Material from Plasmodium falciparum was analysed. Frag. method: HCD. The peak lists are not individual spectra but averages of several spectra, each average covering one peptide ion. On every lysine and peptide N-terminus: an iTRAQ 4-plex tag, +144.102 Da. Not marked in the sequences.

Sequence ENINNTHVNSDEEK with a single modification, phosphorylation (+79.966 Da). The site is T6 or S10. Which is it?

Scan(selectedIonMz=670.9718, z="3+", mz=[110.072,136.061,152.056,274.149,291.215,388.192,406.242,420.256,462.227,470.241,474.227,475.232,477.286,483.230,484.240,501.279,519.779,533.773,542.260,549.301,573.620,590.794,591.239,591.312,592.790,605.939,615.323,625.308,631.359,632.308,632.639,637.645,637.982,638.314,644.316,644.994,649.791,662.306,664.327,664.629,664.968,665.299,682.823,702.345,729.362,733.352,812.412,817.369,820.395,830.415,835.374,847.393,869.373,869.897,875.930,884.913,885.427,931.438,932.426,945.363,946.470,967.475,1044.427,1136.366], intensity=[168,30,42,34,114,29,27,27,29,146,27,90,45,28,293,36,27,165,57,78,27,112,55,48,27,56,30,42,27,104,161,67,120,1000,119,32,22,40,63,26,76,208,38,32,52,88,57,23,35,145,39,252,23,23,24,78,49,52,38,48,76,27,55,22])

The site is S10, and the peptide is written ENINNTHVNS[Phospho]DEEK. Modification at S10 explains b8++ at 533.773, b9++ at 590.794 and b6 at 830.415; modification at T6 does not.

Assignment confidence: secure
Explained peaks: precursor-H3PO4+++ = 638.314; b7++ = 484.240; y6-H3PO4 = 847.393; precursor-NH3+++ = 665.299; imm. H = 110.072; b8++ = 533.773; b6 = 830.415; y1 = 291.215; b9++ = 590.794; b7-H2O++ = 475.232; y5-H3PO4 = 733.352; y3 = 549.301; y7-H3PO4 = 946.470; precursor-H2O+++ = 664.968; y4 = 664.327; b6-H2O = 812.412; y8-H3PO4++ = 542.260; y8++ = 591.239; y7 = 1044.427; b5 = 729.362; y6 = 945.363; b10-H3PO4++ = 625.308; b11-H3PO4++ = 682.823; b3 = 501.279; y13-H3PO4++ = 820.395; b1 = 274.149; b4 = 615.323; b2 = 388.192; y2 = 420.256; b7 = 967.475; y9-H3PO4++ = 592.790; y13++ = 869.373